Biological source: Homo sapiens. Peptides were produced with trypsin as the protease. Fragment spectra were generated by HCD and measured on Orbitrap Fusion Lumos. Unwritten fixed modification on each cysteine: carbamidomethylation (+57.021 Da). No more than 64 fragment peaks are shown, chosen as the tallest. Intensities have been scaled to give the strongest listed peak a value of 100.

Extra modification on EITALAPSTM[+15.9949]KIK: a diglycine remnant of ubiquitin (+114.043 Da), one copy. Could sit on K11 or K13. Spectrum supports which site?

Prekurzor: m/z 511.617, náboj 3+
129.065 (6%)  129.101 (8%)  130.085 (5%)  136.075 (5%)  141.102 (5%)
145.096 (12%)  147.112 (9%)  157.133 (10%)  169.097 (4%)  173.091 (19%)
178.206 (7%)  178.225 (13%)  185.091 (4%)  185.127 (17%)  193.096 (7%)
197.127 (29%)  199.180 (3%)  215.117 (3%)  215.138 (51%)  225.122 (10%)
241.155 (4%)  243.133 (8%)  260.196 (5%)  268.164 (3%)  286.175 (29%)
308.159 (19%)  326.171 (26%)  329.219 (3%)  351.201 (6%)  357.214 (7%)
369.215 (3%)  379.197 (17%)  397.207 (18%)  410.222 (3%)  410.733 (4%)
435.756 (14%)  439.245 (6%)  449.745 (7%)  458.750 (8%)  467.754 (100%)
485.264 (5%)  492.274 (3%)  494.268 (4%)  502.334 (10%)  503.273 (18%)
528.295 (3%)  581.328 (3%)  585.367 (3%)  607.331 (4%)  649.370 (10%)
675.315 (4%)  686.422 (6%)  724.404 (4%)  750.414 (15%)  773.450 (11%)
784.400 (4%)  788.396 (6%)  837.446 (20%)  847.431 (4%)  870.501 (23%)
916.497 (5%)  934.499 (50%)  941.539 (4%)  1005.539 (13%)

Agreement with y1 at 147.112 and y2 at 260.196 is found for K11 but not for K13. Localized to K11: EITALAPSTM[+15.9949]K[+114.0429]IK.

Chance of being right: 0.99
Annotated peaks:
* 147.11 = y1
* 260.20 = y2
* 502.33 = y3
* 649.37 = y4
* 750.41 = y5
* 837.45 = y6
* 934.50 = y7
* 467.75 = y7²⁺
* 1005.54 = y8
* 503.27 = y8²⁺
* 243.13 = b2
* 528.30 = b5
* 129.10 = y1-H2O
* 130.09 = y1-NH3
* 585.37 = y4-CH4SO
* 686.42 = y5-CH4SO
* 773.45 = y6-CH4SO
* 410.22 = y6-H2O²⁺
* 870.50 = y7-CH4SO
* 916.50 = y7-H2O
* 435.76 = y7-CH4SO²⁺
* 458.75 = y7-H2O²⁺
* 941.54 = y8-CH4SO
* 494.27 = y8-H2O²⁺
* 225.12 = b2-H2O
* 326.17 = b3-H2O
* 397.21 = b4-H2O
* 581.33 = b6-H2O
* 215.14 = a2
* 141.10 = int. AP-CO
* 145.10 = int. TA-CO
* 157.13 = int. AL-CO
* 169.10 = int. AP
* 173.09 = int. TA
* 185.09 = int. PS
* 185.13 = int. AL
* 268.16 = int. ITA-H2O
* 286.18 = int. ITA
* 357.21 = int. TALA
* 369.22 = int. LAPS
* 788.40 = int. PSTM[+15.9949]K[+114.0429]I